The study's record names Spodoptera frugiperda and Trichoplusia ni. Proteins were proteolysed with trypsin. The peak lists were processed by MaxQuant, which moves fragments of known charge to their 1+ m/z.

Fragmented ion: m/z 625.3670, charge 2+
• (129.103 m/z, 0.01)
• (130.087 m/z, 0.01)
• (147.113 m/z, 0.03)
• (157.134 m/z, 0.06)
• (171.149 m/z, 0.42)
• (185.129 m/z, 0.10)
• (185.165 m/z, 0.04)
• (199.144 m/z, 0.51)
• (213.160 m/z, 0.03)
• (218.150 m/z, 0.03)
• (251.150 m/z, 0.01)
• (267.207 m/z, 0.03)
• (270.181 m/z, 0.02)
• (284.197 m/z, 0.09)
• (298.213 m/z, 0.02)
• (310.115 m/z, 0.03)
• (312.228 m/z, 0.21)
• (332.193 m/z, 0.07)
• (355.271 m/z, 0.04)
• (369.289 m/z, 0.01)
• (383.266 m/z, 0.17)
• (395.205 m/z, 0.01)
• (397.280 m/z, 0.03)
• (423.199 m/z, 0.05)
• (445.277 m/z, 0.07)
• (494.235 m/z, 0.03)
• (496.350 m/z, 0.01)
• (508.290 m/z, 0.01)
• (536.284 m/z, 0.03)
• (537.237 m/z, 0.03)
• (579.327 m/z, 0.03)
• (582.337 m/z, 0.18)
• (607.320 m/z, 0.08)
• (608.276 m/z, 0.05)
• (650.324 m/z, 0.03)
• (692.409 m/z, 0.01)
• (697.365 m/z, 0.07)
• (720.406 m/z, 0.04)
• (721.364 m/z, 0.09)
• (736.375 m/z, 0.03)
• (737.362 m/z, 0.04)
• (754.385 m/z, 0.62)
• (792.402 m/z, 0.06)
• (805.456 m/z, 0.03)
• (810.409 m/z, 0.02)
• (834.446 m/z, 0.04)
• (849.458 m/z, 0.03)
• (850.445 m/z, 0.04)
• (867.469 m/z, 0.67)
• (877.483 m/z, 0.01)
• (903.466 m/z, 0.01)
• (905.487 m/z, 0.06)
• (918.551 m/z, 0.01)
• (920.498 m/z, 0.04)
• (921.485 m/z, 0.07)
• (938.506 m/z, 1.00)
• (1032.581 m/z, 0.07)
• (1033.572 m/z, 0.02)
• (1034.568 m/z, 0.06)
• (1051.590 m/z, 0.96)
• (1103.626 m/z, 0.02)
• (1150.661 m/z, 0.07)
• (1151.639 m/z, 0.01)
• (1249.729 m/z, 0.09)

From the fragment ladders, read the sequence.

The precursor's neutral mass is 1248.719 Da, given m/z 625.3670 and charge 2+.

y series, read from the C-terminus, starting from water plus a proton (19.018):
y1 147.113: +128.095 = K
y2 218.150: +71.037 = A
y3 332.193: +114.043 = N
y4 445.277: +113.084 = L/I
y5 582.337: +137.060 = H
y6 697.365: +115.028 = D
y7 754.385: +57.020 = G
y8 867.469: +113.084 = L/I
y9 938.506: +71.037 = A
y10 1051.590: +113.084 = L/I
y11 1150.661: +99.071 = V
MH+ exceeds the last y ion by 99.07, corresponding to V

b series read N-terminus first; origin at a proton (1.007):
b2 199.144: +198.137 = perhaps V + V
b3 312.228: +113.084 = L/I
b4 383.266: +71.038 = A
b5 496.350: +113.084 = L/I
b 805.456: +309.106 = residues left unassigned
b 1032.581: +227.125 = a gap, perhaps A + R, or L/I + N, or Q + V
b 1103.626: +71.045 = A
The whole peptide (MH+ - H2O) lies 128.09 above the last b ion, matching K

Match: VVIALGDHLNAK, calculated mass 1248.719 Da. Telling L from I takes more than these masses.

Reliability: 0.99
Fragment assignments:
  938.506 y9
  1051.590 y10
  867.469 y8
  754.385 y7
  199.144 b2
  171.149 a2
  312.228 b3
  582.337 y5
  383.266 b4
  185.129 IA internal
  284.197 VIA internal
  1249.729 prec
  332.193 y3
  1150.661 y11
  445.277 y4
  921.485 y9-NH3
  697.365 y6
  1032.581 b10
  1034.568 y10-NH3
  157.134 IA-CO internal
  423.199 LGDH internal
  737.362 y7-NH3
  185.165 VI-CO internal
  850.445 y8-NH3
  920.498 y9-H2O
  355.271 a4
  849.458 y8-H2O
  147.113 y1
  397.280 VIAL internal
  736.375 y7-H2O
  310.115 GDH internal
  213.160 VI internal
  218.150 y2
  805.456 b8
  1103.626 b11
  298.213 IAL internal
  1033.572 y10-H2O
  129.103 y1-H2O
  130.087 y1-NH3
  251.150 HL internal
  496.350 b5